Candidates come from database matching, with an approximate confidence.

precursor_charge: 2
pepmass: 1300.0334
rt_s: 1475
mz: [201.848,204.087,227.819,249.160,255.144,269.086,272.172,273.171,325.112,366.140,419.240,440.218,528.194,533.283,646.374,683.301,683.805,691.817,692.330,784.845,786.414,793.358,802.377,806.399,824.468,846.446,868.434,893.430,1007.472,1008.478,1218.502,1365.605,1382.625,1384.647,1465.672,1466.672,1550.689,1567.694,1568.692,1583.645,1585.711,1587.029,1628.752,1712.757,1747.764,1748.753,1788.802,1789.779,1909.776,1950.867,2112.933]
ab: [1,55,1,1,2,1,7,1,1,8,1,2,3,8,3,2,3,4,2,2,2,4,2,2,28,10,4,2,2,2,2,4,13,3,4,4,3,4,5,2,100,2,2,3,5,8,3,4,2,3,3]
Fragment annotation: 272.17 y2; 419.24 y3; 533.28 y5; 646.37 y6; 806.40 y7; 893.43 y8; 1007.47 y9; 255.14 y2-NH3; 204.09 HexNAc oxonium; 366.14 HexHexNAc oxonium; 528.19 Hex2HexNAc oxonium; 691.82 Y0++; 793.36 Y1++; 1382.63 Y0; 1585.71 Y1; 1788.80 Y2; 1008.48 y9 M+1
Candidate peptides:
  FNNNSC[+57.0215]LGGFPR with an N-glycan of composition HexNAc2Hex5 (+1216.423 Da) (unlocalised) - 90%
Observed mass: 2598.052 Da

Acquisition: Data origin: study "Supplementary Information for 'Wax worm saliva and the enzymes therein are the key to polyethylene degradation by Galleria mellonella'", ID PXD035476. The biological source of the sample is Galleria mellonella. The sample: material: saliva; time: larva; medium: beeswax. Digestion: trypsin. The mass spectrometer used for acquisition was Q Exactive HF.